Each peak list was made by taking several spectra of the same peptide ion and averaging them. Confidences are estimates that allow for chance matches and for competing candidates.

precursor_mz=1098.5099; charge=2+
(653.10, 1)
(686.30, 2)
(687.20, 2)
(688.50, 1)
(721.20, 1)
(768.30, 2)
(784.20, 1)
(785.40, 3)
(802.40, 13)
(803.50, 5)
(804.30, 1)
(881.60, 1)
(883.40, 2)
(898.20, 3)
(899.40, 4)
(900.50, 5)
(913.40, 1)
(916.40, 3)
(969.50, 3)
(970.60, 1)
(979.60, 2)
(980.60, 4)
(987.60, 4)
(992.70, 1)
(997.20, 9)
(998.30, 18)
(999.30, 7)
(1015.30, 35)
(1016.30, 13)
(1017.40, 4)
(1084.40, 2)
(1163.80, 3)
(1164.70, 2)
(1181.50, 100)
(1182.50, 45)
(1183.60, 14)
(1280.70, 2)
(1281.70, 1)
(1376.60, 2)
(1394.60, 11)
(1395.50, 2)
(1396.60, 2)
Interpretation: LVDDDDNEVPPGQPGELC[+57.0215]VK, probability 90%
Modified residues: carbamidomethylation on C18; Molecular formula: C92H146N24O36S; Calculated mass: 2195.0052 Da; Residues whose order the peaks leave open: L1-E8, P10-Q13, P14-K20
Interpreted peaks: 1181.50 = y11 | 1182.50 = y11 iso1 | 1015.30 = b9 | 998.30 = b9-NH3 | 1016.30 = b9 iso1 | 802.40 = y7 | 1394.60 = b13 | 997.20 = b9-H2O | 999.30 = b9-NH3 iso1 | 803.50 = y7 iso1 | 899.40 = b8-NH3 | 969.50 = y9-H2O | 916.40 = b8 | 785.40 = y7-NH3 | 898.20 = b8-H2O | 1280.70 = y12 | 1395.50 = b13 iso1 | 1376.60 = b13-H2O | 1281.70 = y12 iso1 | 970.60 = y9-H2O iso1

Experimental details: Sample: Escherichia coli. Precursor fragmentation: CID. The fragment scans are low resolution (about ±0.5 m/z).